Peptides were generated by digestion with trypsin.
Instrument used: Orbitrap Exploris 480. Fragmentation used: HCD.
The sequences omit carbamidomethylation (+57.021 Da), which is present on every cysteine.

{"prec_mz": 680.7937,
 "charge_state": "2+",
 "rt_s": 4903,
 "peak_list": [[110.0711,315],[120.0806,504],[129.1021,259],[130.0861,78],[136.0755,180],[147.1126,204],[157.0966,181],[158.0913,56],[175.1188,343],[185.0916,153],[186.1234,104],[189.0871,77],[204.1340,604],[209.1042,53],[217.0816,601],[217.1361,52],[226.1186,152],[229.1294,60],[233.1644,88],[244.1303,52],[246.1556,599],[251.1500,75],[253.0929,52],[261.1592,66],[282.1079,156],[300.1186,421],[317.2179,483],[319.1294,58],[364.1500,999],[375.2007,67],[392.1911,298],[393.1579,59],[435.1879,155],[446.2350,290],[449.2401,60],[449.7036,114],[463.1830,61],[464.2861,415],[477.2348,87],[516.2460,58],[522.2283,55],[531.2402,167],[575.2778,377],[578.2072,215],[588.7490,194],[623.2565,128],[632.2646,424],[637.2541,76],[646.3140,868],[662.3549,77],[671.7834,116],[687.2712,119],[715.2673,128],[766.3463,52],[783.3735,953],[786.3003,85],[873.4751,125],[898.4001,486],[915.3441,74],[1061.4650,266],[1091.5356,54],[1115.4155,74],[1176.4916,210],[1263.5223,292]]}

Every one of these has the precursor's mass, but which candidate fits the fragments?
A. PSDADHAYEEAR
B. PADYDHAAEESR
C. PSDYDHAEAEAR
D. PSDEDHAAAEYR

Answer: C

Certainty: 99%
Peak labels:
175.1188,y1
246.1556,y2
375.2007,y3
446.2350,y4
575.2778,y5
646.3140,y6
783.3735,y7
392.1911,y7^2
898.4001,y8
449.7036,y8^2
1061.4650,y9
531.2402,y9^2
1176.4916,y10
588.7490,y10^2
1263.5223,y11
632.2646,y11^2
185.0916,b2
300.1186,b3
463.1830,b4
578.2072,b5
715.2673,b6
786.3003,b7
915.3441,b8
158.0913,y1-17
229.1294,y2-17
766.3463,y7-17
522.2283,y9-18^2
623.2565,y11-18^2
282.1079,b3-18
157.0966,a2
435.1879,a4
687.2712,a6
671.7834,precursor-18^2
209.1042,HA internal
253.0929,DH internal
110.0711,H immonium
136.0755,Y immonium